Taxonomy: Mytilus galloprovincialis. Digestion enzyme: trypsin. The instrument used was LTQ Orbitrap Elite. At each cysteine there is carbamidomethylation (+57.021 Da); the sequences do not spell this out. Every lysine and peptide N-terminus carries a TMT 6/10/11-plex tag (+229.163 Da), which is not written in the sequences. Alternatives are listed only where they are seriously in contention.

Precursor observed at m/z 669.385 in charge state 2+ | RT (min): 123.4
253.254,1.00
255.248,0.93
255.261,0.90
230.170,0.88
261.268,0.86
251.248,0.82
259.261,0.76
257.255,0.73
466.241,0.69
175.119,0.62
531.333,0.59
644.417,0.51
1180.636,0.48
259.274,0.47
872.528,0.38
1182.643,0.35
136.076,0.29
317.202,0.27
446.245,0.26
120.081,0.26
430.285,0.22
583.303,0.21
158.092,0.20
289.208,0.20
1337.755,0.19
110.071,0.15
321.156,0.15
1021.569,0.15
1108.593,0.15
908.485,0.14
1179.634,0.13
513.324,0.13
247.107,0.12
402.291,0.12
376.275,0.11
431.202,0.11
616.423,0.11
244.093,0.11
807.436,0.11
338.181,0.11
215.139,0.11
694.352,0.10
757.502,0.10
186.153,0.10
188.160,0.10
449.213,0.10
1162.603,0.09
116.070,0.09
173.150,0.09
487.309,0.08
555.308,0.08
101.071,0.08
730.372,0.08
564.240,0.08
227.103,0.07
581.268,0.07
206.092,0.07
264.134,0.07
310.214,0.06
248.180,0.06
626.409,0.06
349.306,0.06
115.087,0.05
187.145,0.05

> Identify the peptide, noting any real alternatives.
1. SLTLLDQYR 99%

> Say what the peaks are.
| m/z | ion |
|---|---|
| 101.07 | imm. Q |
| 136.08 | imm. Y |
| 158.09 | y1-NH3 |
| 175.12 | y1 |
| 230.17 | intact tag |
| 289.21 | a1 |
| 317.20 | b1 |
| 321.16 | y2-NH3 |
| 338.18 | y2 |
| 402.29 | a2 |
| 430.29 | b2 |
| 449.21 | y3-NH3 |
| 466.24 | y3 |
| 513.32 | b3-H2O |
| 531.33 | b3 |
| 564.24 | y4-NH3 |
| 581.27 | y4 |
| 616.42 | a4 |
| 626.41 | b4-H2O |
| 644.42 | b4 |
| 694.35 | y5 |
| 757.50 | b5 |
| 807.44 | y6 |
| 872.53 | b6 |
| 908.49 | y7 |
| 1021.57 | y8 |
| 1337.76 | precursor |

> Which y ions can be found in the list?
y1, y2, y3, y4, y5, y6, y7 and y8.